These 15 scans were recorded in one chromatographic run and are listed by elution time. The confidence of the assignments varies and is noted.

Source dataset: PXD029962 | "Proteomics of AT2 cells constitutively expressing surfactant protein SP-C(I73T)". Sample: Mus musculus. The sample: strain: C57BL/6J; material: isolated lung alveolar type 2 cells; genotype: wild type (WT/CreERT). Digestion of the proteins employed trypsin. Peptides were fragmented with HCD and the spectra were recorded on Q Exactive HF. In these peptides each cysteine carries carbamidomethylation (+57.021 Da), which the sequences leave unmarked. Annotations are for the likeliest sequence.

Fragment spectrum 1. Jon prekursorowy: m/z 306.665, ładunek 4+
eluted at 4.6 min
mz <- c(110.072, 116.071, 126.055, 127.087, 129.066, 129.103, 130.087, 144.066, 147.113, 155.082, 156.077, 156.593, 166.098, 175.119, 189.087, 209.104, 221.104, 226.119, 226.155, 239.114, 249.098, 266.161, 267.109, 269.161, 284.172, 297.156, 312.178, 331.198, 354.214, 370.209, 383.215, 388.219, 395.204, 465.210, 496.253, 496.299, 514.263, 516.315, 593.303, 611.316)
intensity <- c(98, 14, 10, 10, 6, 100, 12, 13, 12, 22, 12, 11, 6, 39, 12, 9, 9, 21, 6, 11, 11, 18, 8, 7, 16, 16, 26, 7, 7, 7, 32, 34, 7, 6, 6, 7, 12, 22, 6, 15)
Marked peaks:
147.113: y1
284.172: y2
514.263: y4
611.316: y5
189.087: b2
129.103: y1-H2O
130.087: y1-NH3
266.161: y2-H2O
395.204: y3-H2O
496.253: y4-H2O
593.303: y5-H2O
297.156: y5-H2O²⁺
226.119: int. PGA
354.214: int. KPGA
465.210: int. PTEH
110.072: Imm-H
ID: STKPGAAPTEHK
ID confidence: highly likely
From protein: Cell cycle and apoptosis regulator protein 2 (Ccar2, Q8VDP4)

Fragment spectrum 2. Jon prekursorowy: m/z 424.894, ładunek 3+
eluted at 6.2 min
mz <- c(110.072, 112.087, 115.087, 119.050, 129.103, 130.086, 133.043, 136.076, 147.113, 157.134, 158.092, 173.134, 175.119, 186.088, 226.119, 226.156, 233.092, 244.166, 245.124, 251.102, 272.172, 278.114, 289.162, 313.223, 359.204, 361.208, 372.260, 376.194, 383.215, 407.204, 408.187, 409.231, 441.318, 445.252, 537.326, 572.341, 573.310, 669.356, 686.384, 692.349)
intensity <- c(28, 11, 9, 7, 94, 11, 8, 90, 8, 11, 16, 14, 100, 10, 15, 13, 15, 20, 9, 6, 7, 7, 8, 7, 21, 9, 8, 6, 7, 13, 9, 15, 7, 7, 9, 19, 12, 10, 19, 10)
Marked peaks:
175.119: y1
445.252: y4
573.310: y5
158.092: y1-NH3
157.134: a2
112.087: Imm-R-NH3
ID: LANSADKQQAAR
ID confidence: highly likely
From protein: Transmembrane and coiled-coil domains protein 1 (Tmcc1, Q69ZZ6)

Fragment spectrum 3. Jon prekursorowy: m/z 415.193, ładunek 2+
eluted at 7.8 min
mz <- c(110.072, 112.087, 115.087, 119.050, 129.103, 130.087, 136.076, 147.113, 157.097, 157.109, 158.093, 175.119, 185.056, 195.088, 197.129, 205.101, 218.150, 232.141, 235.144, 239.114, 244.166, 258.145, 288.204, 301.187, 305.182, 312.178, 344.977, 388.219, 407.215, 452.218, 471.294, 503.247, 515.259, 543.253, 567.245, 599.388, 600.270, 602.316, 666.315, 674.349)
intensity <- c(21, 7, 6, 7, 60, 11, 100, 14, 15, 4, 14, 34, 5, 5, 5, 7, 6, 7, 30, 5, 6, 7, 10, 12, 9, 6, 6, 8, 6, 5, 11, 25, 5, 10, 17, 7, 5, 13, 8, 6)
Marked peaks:
147.113: y1
218.150: y2
305.182: y3
452.218: y4
567.245: y5
666.315: y6
129.103: y1-H2O
130.087: y1-NH3
388.219: y4-CH4SO
503.247: y5-CH4SO
602.316: y6-CH4SO
235.144: a2
136.076: Imm-Y
ID: YVDM(ox)SAK
ID confidence: almost certain
From protein: ATP synthase peripheral stalk subunit OSCP, mitochondrial (Atp5po, Q9DB20)

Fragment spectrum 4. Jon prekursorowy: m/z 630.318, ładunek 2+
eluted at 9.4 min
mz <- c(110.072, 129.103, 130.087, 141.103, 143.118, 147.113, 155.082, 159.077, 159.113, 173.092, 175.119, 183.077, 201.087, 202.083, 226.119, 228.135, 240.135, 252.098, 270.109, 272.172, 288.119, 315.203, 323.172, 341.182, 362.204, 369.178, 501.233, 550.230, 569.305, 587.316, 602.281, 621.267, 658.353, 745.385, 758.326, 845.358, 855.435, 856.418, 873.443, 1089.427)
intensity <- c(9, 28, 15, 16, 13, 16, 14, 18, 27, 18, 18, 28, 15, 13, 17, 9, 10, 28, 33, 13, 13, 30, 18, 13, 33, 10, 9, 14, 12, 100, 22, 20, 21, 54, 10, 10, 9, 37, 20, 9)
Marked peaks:
147.113: y1
362.204: y4
587.316: y6
658.353: y7
745.385: y8
873.443: y9
201.087: b2
288.119: b3
602.281: b6
129.103: y1-H2O
130.087: y1-NH3
569.305: y6-H2O
855.435: y9-H2O
856.418: y9-NH3
183.077: b2-H2O
270.109: b3-H2O
369.178: b4-H2O
173.092: a2
159.077: int. AS
226.119: int. PQ
228.135: int. VQ
ID: EASVQSAPQGGTK
ID confidence: almost certain

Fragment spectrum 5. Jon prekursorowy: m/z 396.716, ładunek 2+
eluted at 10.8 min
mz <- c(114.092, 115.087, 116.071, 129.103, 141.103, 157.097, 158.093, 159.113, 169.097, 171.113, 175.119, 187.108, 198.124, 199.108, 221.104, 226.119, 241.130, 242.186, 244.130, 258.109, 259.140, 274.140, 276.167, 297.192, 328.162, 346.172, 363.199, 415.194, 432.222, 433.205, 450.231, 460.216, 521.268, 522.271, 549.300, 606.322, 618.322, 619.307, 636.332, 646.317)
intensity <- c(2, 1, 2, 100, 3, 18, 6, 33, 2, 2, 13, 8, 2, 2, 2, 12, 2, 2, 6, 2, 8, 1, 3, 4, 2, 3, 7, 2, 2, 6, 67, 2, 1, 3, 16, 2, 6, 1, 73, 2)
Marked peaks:
175.119: y1
276.167: y2
363.199: y3
450.231: y4
549.300: y5
636.332: y6
157.097: b2
244.130: b3
158.093: y1-NH3
259.140: y2-NH3
346.172: y3-NH3
432.222: y4-H2O
433.205: y4-NH3
619.307: y6-NH3
226.119: b3-H2O
129.103: a2
159.113: int. VS-CO
169.097: int. VS-H2O
187.108: int. VS
274.140: int. SVS
ID: GVSVSSTR
ID confidence: almost certain
From protein: Keratin, type I cytoskeletal 19 (Krt19, P19001)

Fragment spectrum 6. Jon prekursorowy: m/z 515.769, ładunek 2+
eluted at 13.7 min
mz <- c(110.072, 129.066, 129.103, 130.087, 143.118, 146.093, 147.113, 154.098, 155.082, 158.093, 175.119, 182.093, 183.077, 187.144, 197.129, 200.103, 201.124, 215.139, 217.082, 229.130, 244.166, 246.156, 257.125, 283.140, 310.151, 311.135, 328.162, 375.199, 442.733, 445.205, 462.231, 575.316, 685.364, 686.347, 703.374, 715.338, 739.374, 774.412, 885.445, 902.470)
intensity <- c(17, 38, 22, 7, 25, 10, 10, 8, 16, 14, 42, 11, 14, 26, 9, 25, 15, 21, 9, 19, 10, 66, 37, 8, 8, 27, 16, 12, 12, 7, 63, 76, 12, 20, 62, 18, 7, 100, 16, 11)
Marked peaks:
175.119: y1
246.156: y2
375.199: y3
462.231: y4
575.316: y5
703.374: y6
774.412: y7
902.470: y8
129.066: b2
257.125: b3
328.162: b4
158.093: y1-NH3
445.205: y4-NH3
685.364: y6-H2O
686.347: y6-NH3
885.445: y8-NH3
442.733: y8-H2O²⁺
310.151: b4-H2O
311.135: b4-NH3
229.130: a3
200.103: int. AQ
201.124: int. LS
217.082: int. SE
ID: GAQAQLSEAR
ID confidence: almost certain
From protein: Intraflagellar transport protein 57 homolog (Ift57, Q8BXG3)

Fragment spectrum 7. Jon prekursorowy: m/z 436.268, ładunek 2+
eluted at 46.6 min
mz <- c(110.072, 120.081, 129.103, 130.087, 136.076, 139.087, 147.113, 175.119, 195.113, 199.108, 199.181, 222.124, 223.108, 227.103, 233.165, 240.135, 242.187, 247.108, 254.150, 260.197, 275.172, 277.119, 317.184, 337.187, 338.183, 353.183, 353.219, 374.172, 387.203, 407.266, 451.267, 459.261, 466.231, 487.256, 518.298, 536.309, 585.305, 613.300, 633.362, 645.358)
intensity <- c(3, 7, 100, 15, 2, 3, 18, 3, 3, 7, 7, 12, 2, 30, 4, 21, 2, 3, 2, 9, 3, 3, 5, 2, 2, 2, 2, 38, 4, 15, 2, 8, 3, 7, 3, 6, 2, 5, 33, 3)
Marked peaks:
147.113: y1
275.172: y3
645.358: y6
129.103: y1-H2O
130.087: y1-NH3
199.181: a2
ID: LLELQAGK
ID confidence: highly likely
From protein: Glucosidase 2 subunit beta (Prkcsh, O08795)

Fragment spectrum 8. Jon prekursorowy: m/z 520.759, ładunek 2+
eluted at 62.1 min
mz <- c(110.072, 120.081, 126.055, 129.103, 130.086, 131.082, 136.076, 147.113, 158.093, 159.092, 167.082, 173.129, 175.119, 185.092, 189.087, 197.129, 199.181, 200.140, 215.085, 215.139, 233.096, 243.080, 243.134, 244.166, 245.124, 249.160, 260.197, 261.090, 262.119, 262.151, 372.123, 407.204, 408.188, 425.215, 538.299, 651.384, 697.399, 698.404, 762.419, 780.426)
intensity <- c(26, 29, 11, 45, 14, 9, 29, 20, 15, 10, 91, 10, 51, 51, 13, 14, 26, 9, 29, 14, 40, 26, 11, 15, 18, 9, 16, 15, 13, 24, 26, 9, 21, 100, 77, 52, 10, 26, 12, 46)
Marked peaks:
175.119: y1
262.151: y2
425.215: y3
538.299: y4
651.384: y5
780.426: y6
261.090: b2
158.093: y1-NH3
245.124: y2-NH3
407.204: y3-H2O
408.188: y3-NH3
762.419: y6-H2O
243.080: b2-H2O
372.123: b3-H2O
233.096: a2
215.139: int. EL-CO
243.134: int. EL
136.076: Imm-Y
ID: EMELIYSR
ID confidence: almost certain
From protein: Major vault protein (Mvp, Q9EQK5)

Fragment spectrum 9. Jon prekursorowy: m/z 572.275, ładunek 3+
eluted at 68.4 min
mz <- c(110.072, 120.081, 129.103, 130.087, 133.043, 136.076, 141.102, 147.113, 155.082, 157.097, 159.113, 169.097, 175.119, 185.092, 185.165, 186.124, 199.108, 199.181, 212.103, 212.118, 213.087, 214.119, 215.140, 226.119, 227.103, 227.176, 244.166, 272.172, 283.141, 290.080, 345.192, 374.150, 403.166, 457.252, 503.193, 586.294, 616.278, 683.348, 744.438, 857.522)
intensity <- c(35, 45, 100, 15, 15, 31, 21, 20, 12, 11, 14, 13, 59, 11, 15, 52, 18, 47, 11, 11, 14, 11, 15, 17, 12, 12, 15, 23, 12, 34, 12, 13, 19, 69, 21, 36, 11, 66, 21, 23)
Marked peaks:
175.119: y1
457.252: y5
586.294: y6
683.348: y7
214.119: b2
374.150: b3
503.193: b4
616.278: b5
186.124: a2
212.103: int. GGP
226.119: int. GPA
283.141: int. GGPA
403.166: int. CEI
133.043: Imm-C(cam)
ID: NVCEILTSDPEGGPAR
ID confidence: almost certain
From protein: Ropporin-1-like protein (Ropn1l, Q9EQ00)

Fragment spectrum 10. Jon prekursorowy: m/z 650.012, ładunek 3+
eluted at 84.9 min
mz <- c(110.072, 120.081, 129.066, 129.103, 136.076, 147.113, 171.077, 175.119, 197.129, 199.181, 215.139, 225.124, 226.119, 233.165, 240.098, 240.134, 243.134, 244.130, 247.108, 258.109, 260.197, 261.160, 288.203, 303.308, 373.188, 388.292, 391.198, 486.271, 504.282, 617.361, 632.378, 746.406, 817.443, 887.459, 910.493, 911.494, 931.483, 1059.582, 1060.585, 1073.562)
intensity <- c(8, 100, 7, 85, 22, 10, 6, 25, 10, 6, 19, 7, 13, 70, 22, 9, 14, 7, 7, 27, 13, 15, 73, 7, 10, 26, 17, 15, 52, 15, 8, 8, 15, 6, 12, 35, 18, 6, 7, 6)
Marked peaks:
175.119: y1
288.203: y2
504.282: y4
617.361: y5
746.406: y6
817.443: y7
931.483: y8
1059.582: y9
261.160: b2
887.459: b15²⁺
486.271: y4-H2O
244.130: y4-NH3²⁺
233.165: a2
197.129: int. LT-H2O
215.139: int. LT
225.124: int. IE-H2O
240.098: int. EQ-H2O
243.134: int. IE
258.109: int. EQ
120.081: Imm-F
1060.585: y9 M+1
ID: FIELEQEKNAELTDLR
ID confidence: highly likely
From protein: A-kinase anchor protein 9 (Akap9, Q70FJ1)

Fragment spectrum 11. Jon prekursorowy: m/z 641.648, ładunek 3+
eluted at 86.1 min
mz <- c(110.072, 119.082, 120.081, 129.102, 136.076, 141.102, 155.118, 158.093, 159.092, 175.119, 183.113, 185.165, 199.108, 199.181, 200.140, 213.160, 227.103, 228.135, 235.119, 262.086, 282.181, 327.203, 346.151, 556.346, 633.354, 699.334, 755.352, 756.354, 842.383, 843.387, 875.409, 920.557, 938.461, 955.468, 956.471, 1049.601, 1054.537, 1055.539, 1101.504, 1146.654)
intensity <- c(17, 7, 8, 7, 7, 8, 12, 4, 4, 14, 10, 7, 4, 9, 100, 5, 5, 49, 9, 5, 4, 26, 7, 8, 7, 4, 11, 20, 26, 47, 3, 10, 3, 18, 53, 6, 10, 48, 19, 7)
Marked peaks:
175.119: y1
875.409: y6
1101.504: y8
158.093: y1-NH3
199.181: a2
110.072: Imm-H
136.076: Imm-Y
159.092: Imm-W
ID: ILTNWGHPEYTCIYR
ID confidence: about even
Likely also present: NIVLSGGSTMFR (2+, m/z 641.34): b2 228.135, b3 327.203, y7 755.352, y8 842.383, y9 955.468, y10 1054.537

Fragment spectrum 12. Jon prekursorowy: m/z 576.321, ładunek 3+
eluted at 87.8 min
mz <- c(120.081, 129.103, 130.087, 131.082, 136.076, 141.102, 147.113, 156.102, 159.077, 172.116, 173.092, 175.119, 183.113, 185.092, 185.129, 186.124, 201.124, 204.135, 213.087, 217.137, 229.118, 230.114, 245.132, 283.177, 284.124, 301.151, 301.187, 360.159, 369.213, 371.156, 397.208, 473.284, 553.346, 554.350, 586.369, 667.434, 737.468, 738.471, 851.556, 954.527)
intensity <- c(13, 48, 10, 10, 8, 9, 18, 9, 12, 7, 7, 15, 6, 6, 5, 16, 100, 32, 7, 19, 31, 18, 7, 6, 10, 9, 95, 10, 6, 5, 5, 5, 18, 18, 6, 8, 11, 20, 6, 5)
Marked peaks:
147.113: y1
204.135: y2
301.187: y3
229.118: b2
360.159: b3
129.103: y1-H2O
130.087: y1-NH3
186.124: y2-H2O
283.177: y3-H2O
201.124: a2
173.092: int. AT
185.092: int. SP
185.129: int. LA
213.087: int. PD
217.137: int. IM-CO
245.132: int. IM
284.124: int. PDA
371.156: int. SPDA
397.208: int. PDAI
ID: DIMLATGKLSPDAIPGK
ID confidence: highly likely
From protein: Fatty acid synthase (Fasn, P19096)
Likely also present: SAAAIALPPIAR (2+, m/z 575.85): b2 159.077, y1 175.119, b3 230.114, b4 301.151, y5 553.346, y7 737.468

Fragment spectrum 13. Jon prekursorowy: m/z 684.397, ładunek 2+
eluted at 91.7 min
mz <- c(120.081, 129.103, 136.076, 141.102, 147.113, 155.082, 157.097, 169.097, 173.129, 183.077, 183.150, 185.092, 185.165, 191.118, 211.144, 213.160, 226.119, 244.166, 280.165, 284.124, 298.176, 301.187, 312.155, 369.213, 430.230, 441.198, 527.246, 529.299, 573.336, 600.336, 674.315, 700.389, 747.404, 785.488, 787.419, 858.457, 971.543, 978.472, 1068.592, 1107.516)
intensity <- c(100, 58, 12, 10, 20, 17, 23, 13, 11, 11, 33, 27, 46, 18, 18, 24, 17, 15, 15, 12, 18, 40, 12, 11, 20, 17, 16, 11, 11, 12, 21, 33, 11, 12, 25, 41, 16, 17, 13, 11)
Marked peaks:
147.113: y1
700.389: y6
787.419: y7
858.457: y8
971.543: y9
1068.592: y10
213.160: b2
129.103: y1-H2O
185.165: a2
280.165: int. SPL-H2O
298.176: int. SPL
312.155: int. PVD
369.213: int. SPLA
441.198: int. PVDE
ID: LVSPLASPVDEIK
ID confidence: almost certain
From protein: Protein ELYS (Ahctf1, Q8CJF7)

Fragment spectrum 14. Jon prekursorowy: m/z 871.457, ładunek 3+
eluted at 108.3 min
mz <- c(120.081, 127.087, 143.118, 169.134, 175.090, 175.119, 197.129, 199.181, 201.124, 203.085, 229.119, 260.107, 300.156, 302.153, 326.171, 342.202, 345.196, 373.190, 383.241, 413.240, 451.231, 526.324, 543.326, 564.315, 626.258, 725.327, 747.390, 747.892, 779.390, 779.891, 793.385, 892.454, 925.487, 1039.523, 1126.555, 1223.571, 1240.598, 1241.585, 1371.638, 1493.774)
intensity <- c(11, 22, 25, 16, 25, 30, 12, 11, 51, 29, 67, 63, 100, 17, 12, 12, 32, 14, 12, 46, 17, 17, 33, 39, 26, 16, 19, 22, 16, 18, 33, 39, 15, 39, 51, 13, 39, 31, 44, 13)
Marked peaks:
175.119: y1
543.326: y5
779.390: y14²⁺
229.119: b2
300.156: b3
413.240: b4
526.324: b5
925.487: y9-CH4SO
1493.774: y14-CH4SO
747.390: y14-CH4SO²⁺
201.124: a2
302.153: int. LGM
326.171: int. LDP
747.892: y14-CH4SO²⁺ M+1
779.891: y14²⁺ M+1
ID: DLAILLGMLDPVEKDANNM(ox)PVTAR
ID confidence: highly likely
From protein: Peroxiredoxin-6 (Prdx6, Q6A0D0)

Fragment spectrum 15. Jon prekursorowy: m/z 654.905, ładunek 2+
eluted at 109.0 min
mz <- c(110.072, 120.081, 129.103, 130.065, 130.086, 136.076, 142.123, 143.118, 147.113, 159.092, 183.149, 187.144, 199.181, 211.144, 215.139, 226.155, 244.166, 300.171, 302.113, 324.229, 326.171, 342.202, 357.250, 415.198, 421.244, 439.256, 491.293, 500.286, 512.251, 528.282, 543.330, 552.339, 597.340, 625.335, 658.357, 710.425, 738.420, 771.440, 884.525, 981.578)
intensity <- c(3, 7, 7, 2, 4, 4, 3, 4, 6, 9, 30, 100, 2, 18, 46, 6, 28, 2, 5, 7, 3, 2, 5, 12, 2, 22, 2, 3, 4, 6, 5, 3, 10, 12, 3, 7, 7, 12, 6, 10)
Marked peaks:
147.113: y1
244.166: y2
357.250: y3
543.330: y4
658.357: y5
771.440: y6
884.525: y7
981.578: y8
491.293: y8²⁺
215.139: b2
129.103: y1-H2O
130.086: y1-NH3
226.155: y2-H2O
187.144: a2
183.149: int. LP-CO
211.144: int. LP
300.171: int. WL
302.113: int. DW
324.229: int. LLP
342.202: int. ILD
415.198: int. LDW
439.256: int. PILD
512.251: int. DWLP
528.282: int. ILDW
625.335: int. PILDW
738.420: int. PILDWL
159.092: Imm-W
ID: TLLPILDWLPK
ID confidence: almost certain
From protein: Pendrin (Slc26a4, Q9R155)